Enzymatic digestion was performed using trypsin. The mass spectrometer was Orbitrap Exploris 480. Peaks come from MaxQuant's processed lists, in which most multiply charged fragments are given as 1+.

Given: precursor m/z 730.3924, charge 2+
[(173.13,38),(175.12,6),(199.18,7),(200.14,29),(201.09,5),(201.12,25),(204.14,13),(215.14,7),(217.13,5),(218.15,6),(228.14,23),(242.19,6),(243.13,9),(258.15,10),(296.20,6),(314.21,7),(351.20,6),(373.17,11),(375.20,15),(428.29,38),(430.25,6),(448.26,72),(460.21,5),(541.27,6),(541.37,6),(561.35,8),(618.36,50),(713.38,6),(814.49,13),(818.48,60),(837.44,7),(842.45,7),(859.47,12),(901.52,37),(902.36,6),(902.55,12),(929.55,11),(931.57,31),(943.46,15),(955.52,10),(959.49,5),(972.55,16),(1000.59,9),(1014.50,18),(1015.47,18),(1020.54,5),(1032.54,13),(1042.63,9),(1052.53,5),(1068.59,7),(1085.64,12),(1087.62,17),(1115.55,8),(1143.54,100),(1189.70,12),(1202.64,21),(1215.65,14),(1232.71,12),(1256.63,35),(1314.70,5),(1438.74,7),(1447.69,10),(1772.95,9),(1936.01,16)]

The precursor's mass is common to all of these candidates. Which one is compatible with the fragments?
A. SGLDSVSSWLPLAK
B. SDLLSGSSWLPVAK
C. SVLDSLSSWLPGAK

A
A count of matched b and y ions gives 11 for A, 1 for B and 1 for C.

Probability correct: 99%
Peaks accounted for:
| m/z | ion |
|---|---|
| 428.29 | y4 |
| 901.52 | y8 |
| 200.14 | y2-H2O |
| 201.12 | y2-NH3 |
| 1202.64 | y11 |
| 1014.50 | b10-H2O |
| 1087.62 | y10 |
| 814.49 | y7 |
| 373.17 | b4 |
| 258.15 | b3 |
| 1000.59 | y9 |
| 314.21 | y3-NH3 |
| 541.27 | b6-H2O |
| 541.37 | y5 |
| 218.15 | y2 |
| 460.21 | b5 |